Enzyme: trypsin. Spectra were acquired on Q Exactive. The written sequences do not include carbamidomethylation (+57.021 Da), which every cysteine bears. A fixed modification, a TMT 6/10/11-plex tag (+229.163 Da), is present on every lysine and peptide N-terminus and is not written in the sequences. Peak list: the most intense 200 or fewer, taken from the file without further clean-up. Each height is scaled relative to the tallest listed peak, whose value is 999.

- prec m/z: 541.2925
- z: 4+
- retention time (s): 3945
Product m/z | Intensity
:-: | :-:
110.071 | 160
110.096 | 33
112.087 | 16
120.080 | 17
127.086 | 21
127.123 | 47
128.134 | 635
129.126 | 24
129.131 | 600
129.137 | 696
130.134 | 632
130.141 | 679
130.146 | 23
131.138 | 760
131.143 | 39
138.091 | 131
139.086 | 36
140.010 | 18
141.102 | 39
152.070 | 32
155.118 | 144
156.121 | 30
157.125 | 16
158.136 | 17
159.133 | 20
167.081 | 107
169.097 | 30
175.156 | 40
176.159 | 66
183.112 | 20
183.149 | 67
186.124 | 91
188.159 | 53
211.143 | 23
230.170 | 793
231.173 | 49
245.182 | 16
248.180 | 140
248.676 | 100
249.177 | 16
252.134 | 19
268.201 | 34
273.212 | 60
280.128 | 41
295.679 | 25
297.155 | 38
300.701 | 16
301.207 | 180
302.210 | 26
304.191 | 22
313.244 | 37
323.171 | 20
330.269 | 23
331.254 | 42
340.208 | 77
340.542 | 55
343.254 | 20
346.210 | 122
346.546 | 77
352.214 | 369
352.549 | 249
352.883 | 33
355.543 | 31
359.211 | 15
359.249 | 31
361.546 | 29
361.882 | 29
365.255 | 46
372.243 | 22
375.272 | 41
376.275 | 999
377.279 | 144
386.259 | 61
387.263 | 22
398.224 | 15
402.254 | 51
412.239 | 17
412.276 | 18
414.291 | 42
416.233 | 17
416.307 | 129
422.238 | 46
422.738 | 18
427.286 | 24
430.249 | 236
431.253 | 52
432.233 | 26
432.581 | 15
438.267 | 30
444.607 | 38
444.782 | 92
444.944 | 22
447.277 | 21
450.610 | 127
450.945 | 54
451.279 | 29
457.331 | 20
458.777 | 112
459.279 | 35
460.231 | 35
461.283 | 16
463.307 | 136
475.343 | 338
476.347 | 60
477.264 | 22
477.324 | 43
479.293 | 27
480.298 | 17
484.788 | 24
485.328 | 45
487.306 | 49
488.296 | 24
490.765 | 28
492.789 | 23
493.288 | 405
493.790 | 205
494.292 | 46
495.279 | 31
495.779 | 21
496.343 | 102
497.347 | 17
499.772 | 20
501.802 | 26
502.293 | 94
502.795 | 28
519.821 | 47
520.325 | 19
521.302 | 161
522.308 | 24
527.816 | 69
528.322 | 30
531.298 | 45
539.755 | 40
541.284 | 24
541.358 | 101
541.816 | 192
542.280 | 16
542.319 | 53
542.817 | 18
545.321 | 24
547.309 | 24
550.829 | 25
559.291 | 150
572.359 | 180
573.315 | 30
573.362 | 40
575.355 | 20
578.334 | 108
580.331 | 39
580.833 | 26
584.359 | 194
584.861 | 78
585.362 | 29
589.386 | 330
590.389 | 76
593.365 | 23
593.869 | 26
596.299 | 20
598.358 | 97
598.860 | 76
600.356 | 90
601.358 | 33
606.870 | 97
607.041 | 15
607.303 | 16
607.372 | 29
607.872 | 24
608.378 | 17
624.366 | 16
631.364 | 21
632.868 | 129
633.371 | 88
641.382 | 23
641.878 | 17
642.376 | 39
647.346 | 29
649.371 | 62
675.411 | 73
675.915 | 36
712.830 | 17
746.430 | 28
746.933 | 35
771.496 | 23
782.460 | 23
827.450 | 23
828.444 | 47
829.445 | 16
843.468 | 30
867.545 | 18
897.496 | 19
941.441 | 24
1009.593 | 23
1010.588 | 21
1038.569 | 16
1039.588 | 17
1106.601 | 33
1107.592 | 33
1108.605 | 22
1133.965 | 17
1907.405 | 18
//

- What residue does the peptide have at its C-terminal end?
  It is lysine (K).

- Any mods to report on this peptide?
  Yes, report phosphorylation on S5 and phosphorylation on S8.

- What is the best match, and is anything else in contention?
  AEEKS[+79.9663]PIS[+79.9663]INVK
Match probability: 0.99
Next best: none

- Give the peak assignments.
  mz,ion
376.28,y1
475.34,y2
589.39,y3
301.21,b1
430.25,b2
559.29,b3
458.78,b4 2+
647.35,b7 2+
359.25,y1-NH3
457.33,y2-H2O
572.36,y3-NH3
771.50,y5-H3PO4
412.24,b2-H2O
493.29,b5-H3PO4 2+
598.36,b7-H3PO4 2+
273.21,a1
402.25,a2
531.30,a3
230.17,intact tag
127.12,reporter ion
128.13,reporter ion
129.13,reporter ion
129.13,reporter ion
129.14,reporter ion
130.13,reporter ion
130.14,reporter ion
130.15,reporter ion
131.14,reporter ion
131.14,reporter ion
231.17,intact tag 13C
302.21,b1 13C
377.28,y1 13C
431.25,b2 13C
459.28,b4 2+ 13C
476.35,y2 13C
493.79,b5-H3PO4 2+ 13C
494.29,b5-H3PO4 2+ 13C2
573.36,y3-NH3 13C
590.39,y3 13C
598.86,b7-H3PO4 2+ 13C

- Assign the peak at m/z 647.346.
  The peak at m/z 647.346 comes from b7 2+, that is, the first 7 residues (AEEKSPI), charge 2+.

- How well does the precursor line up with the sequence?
  Against the calculated m/z of 541.2924, the error is +0.2 ppm.

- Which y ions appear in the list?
  y1, y2 and y3.